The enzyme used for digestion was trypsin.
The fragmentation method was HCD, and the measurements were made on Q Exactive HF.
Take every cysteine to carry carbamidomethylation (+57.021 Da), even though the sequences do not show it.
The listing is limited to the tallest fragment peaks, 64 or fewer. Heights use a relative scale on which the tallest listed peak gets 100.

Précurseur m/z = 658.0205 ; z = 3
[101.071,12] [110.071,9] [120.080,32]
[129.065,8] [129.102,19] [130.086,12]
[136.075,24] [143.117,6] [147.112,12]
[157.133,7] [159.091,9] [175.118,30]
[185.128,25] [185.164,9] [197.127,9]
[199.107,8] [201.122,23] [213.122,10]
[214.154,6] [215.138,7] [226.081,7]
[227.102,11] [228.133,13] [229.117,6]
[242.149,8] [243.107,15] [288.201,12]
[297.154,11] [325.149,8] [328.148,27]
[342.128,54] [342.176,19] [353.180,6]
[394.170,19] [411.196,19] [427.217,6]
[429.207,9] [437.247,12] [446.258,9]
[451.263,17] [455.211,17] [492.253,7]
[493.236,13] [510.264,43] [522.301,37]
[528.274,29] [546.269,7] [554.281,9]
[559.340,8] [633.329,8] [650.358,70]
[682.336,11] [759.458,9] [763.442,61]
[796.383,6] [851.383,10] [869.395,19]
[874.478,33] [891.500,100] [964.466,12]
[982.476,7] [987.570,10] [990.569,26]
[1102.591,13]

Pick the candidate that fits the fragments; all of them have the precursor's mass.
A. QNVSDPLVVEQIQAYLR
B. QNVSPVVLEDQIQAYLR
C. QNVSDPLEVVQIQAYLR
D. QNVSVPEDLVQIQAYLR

Result: D, QNVSVPEDLVQIQAYLR.

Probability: 0.99
Matched peaks:
m/z 101.07: a_1
m/z 136.08: imm. Y
m/z 175.12: y_1
m/z 197.13: internal VP
m/z 199.11: internal PE-28
m/z 201.12: internal DL-28
m/z 214.15: internal QI-28
m/z 226.08: b_2-17
m/z 227.10: internal PE
m/z 228.13: internal VQ
m/z 229.12: internal DL
m/z 242.15: internal QI
m/z 243.11: b_2
m/z 288.20: y_2
m/z 325.15: b_3-17
m/z 342.13: internal PED
m/z 342.18: b_3
m/z 411.20: b_4-18
m/z 429.21: b_4
m/z 446.26: y_7^2
m/z 451.26: y_3
m/z 455.21: internal PEDL
m/z 510.26: b_5-18
m/z 522.30: y_4
m/z 528.27: b_5
m/z 554.28: internal PEDLV
m/z 633.33: y_5-17
m/z 650.36: y_5
m/z 682.34: internal PEDLVQ
m/z 763.44: y_6
m/z 851.38: b_8-18
m/z 869.40: b_8
m/z 874.48: y_7-17
m/z 891.50: y_7
m/z 964.47: b_9-18
m/z 982.48: b_9
m/z 990.57: y_8